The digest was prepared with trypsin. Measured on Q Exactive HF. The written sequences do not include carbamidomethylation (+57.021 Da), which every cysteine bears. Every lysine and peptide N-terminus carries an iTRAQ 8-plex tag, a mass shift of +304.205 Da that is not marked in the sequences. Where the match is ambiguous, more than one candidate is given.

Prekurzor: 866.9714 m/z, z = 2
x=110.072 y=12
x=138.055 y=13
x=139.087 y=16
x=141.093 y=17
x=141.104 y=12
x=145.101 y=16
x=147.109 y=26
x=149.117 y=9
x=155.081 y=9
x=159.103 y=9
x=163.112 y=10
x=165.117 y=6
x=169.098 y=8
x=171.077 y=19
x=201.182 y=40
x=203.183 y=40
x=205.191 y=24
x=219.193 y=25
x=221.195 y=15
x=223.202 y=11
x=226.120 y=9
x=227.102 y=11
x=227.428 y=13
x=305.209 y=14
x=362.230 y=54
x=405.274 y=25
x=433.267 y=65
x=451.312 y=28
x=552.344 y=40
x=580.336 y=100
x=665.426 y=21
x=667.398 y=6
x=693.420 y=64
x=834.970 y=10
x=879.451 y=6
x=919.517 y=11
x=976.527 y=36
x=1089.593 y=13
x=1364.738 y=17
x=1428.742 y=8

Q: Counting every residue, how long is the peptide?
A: 10 residues in total.

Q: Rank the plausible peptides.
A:
  GAFLPEM(ox)SEK, confident

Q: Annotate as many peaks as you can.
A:
  580.336 b3
  433.267 b2
  693.420 b4
  362.230 b1
  552.344 a3
  451.312 y1
  405.274 a2
  665.426 a4
  305.209 tag ion
  919.517 b6
  227.102 int PE
  834.970 parent-CH4SO²⁺
  667.398 y3

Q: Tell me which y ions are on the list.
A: y1 and y3.

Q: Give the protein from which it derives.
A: NADH dehydrogenase [ubiquinone] 1 alpha subcomplex subunit 10, mitochondrial (NDUFA10, A0A8C2R242), residues 243 to 252.